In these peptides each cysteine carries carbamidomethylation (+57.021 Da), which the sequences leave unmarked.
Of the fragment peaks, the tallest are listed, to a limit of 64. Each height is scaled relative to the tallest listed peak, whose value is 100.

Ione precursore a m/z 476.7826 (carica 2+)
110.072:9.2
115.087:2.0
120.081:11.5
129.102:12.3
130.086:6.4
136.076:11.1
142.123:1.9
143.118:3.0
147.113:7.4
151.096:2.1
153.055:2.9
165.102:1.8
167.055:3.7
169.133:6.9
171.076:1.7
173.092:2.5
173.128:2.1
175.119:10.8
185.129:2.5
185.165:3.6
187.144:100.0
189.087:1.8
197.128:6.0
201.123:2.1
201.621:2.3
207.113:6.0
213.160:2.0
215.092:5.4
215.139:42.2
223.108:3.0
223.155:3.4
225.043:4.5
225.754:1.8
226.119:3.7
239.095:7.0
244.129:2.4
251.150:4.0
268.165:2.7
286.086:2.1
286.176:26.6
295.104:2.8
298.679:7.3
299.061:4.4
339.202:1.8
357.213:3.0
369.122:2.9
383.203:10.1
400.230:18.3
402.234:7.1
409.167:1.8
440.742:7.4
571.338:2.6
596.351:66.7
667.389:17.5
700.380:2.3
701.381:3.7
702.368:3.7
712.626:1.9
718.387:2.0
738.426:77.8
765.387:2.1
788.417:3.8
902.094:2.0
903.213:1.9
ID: TIAAPVPQR
Confidence: 99%
Error: +0.5 ppm
From protein: non-specific serine/threonine protein kinase (A0A0F7SGY1)
Organism: Phaffia rhodozyma
Observed mass: 951.551 Da
What each peak is: {"a2": 187.144, "y7": 738.426, "y5": 596.351, "b2": 215.139, "b3": 286.176, "y3": 400.230, "y6": 667.389, "y1": 175.119, "y3-NH3": 383.203, "y5++": 298.679, "b2-H2O": 197.128, "internal-PQ": 226.119, "b4": 357.213, "b3-H2O": 268.165, "internal-IA": 185.129, "b4-H2O": 339.202}

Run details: Sample origin: Phaffia rhodozyma. Conditions of this sample: strain: CBS 6938; material: cells; time: 12 h culture; extract: K-ε-GG ubiquitin remnant peptide enrichment. The peptides come from proteins digested with trypsin. Mass spectrometer Q Exactive HF-X, fragmentation HCD.